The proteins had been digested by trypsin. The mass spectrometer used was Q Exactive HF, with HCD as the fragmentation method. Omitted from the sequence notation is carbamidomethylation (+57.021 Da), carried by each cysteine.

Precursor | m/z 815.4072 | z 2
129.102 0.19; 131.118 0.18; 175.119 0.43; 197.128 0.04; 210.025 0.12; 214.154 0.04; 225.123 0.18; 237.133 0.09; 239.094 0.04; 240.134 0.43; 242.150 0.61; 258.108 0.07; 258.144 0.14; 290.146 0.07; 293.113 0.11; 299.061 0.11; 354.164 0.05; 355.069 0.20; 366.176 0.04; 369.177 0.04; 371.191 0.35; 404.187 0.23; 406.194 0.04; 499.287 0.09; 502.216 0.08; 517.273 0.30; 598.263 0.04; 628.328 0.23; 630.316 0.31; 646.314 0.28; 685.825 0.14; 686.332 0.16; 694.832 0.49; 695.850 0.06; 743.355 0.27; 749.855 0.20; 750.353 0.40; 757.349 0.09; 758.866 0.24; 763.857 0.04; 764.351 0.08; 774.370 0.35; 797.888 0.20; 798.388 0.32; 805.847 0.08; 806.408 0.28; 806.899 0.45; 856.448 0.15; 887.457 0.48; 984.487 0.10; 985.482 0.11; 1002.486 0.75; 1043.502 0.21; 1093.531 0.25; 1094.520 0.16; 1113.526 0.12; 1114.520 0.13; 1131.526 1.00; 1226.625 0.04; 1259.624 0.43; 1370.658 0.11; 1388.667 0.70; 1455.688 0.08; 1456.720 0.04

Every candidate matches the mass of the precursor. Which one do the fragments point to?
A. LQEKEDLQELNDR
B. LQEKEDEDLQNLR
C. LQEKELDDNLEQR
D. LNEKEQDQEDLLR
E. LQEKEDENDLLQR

Candidate A, LQEKEDLQELNDR.

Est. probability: 99%
Peak annotations: 175.119 = y1+ | 290.146 = y2+ | 404.187 = y3+ | 517.273 = y4+ | 646.314 = y5+ | 774.370 = y6+ | 887.457 = y7+ | 1002.486 = y8+ | 1131.526 = y9+ | 1259.624 = y10+ | 630.316 = y10++ | 1388.667 = y11+ | 694.832 = y11++ | 758.866 = y12++ | 242.150 = b2+ | 371.191 = b3+ | 499.287 = b4+ | 628.328 = b5+ | 743.355 = b6+ | 856.448 = b7+ | 984.487 = b8+ | 1226.625 = b10+ | 1455.688 = b12+ | 757.349 = y6-NH3+ | 1370.658 = y11-H2O+ | 685.825 = y11-H2O++ | 686.332 = y11-NH3++ | 749.855 = y12-H2O++ | 750.353 = y12-NH3++ | 225.123 = b2-NH3+ | 354.164 = b3-NH3+ | 214.154 = a2+ | 806.408 = prec-H2O++ | 806.899 = prec-NH3++ | 240.134 = EK-H2O internal | 258.108 = QE internal | 258.144 = EK internal | 502.216 = EKED internal | 985.482 = b8+ iso1